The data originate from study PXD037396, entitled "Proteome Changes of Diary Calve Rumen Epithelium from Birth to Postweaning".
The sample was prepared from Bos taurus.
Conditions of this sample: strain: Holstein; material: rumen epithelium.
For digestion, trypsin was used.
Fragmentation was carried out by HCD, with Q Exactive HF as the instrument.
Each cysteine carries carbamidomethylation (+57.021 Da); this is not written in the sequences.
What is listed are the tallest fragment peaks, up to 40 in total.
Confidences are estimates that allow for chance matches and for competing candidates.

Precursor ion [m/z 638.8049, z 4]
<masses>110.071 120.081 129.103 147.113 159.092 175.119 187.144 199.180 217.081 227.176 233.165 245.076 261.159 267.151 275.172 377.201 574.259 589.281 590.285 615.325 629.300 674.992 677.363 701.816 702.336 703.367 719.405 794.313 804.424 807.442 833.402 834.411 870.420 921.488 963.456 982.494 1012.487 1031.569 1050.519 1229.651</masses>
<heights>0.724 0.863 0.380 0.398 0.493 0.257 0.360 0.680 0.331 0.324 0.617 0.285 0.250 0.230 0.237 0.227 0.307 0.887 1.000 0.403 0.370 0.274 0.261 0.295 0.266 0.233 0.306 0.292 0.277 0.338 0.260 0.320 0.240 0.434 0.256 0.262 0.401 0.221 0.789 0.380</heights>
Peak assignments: 175.119 y1; 807.442 y6; 1229.651 y10; 615.325 y10 2+; 870.420 y15 2+; 963.456 y16 2+; 674.992 y17 3+; 833.402 y14-NH3 2+; 701.816 b13-H2O 2+; 187.144 a2; 110.071 imm H; 120.081 imm F; 159.092 imm W
Suggested sequence: LTDEAPWGNSHDPSTHFCLVLR (confidence 0.90)
Modified residues: only the fixed ones | Theoretical neutral mass: 2551.1914 Da | Matched intensity: 33% | Bonds covered: 6 of 21 | Protein: Signal transducing adaptor family member 2 (STAP2, A0A3Q1M2I8) | Organism: Bos taurus | Observed mass: 2551.190 Da | Order not fixed by the main ion series: L1-A5, G8-D12, P13-H16, F17-L21